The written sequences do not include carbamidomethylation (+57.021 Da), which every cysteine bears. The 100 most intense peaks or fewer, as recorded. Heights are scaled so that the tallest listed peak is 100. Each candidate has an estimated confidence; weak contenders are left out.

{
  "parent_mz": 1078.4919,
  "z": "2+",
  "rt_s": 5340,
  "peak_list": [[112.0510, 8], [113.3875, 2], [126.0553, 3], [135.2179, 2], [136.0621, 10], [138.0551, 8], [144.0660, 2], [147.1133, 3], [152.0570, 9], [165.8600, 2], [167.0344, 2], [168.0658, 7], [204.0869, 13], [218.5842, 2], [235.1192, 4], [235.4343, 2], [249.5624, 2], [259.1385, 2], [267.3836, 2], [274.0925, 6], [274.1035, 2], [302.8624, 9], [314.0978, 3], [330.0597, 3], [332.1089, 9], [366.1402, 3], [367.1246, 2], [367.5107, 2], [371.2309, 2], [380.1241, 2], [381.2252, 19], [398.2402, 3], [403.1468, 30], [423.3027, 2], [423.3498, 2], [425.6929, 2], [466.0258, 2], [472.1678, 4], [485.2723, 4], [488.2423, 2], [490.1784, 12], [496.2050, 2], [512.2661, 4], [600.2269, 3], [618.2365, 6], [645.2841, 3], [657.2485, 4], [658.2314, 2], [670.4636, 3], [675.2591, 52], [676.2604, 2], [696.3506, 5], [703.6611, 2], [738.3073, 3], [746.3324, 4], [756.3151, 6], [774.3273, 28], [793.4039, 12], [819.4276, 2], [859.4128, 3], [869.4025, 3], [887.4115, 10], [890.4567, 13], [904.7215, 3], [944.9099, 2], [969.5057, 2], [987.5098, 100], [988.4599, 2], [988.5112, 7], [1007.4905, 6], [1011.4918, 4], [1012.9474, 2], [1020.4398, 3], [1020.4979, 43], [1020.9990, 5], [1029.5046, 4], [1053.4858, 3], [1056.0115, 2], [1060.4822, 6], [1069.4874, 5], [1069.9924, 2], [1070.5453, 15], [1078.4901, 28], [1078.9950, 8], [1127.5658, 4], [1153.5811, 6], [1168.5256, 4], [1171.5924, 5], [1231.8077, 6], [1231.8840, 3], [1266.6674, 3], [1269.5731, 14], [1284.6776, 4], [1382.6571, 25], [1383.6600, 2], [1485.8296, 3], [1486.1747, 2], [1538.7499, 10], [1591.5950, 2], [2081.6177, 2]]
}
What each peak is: 147.1133 is y1, 235.1192 is PH internal, 274.1035 is SDA internal, 314.0978 is b3-H2O, 332.1089 is b3, 371.2309 is GVIT internal, 380.1241 is TT[+79.9663]P internal, 381.2252 is y3, 398.2402 is QGVI internal, 403.1468 is b4, 472.1678 is b5-H2O, 490.1784 is b5, 512.2661 is y4, 600.2269 is b6-H2O, 618.2365 is b6, 657.2485 is b7-H2O, 658.2314 is b7-NH3, 675.2591 is b7, 676.2604 is b7 13C, 696.3506 is y6, 746.3324 is a8, 756.3151 is b8-H2O, 774.3273 is b8, 793.4039 is y7, 859.4128 is a9, 869.4025 is b9-H2O, 887.4115 is b9, 890.4567 is y8, 969.5057 is y9-H2O, 987.5098 is y9, 988.4599 is b10, 988.5112 is y9 13C, 1029.5046 is p-H3PO4²⁺, 1069.4874 is p-H2O²⁺, 1069.9924 is p-H2O²⁺ 13C, 1070.5453 is y10-H3PO4, 1078.4901 is p²⁺, 1078.9950 is p²⁺ 13C, 1168.5256 is y10, 1171.5924 is y11-H3PO4, 1269.5731 is y11, 1284.6776 is y12-H3PO4, 1382.6571 is y12, 1383.6600 is y12 13C, 1538.7499 is y14
Assignment: [+42.0106]-SSDASQGVITT[+79.9663]PPPPSMPHK, almost certain
Mods: acetylation on the N-terminus and phosphorylation on T11; Precursor error: +1.7 ppm; Intensity explained: 66%; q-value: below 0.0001; Source protein: Gamma-adducin (ADD3, Q9UEY8); Residues: 2-21; Organism: Homo sapiens; Precursor neutral mass: 2154.969 Da; Stretches of unproven order: S1-D3, P15-S16, P18-H19

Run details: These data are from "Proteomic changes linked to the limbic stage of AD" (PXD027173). The sample was obtained from Homo sapiens. The sample: material: brain tissue, entorhinal cortex; clinical group: Alzheimer's disease (Braak stage III-IV); extract: Fe(III)-IMAC phosphopeptide enrichment. Proteins were digested with trypsin. Measured on Q Exactive HF (HCD).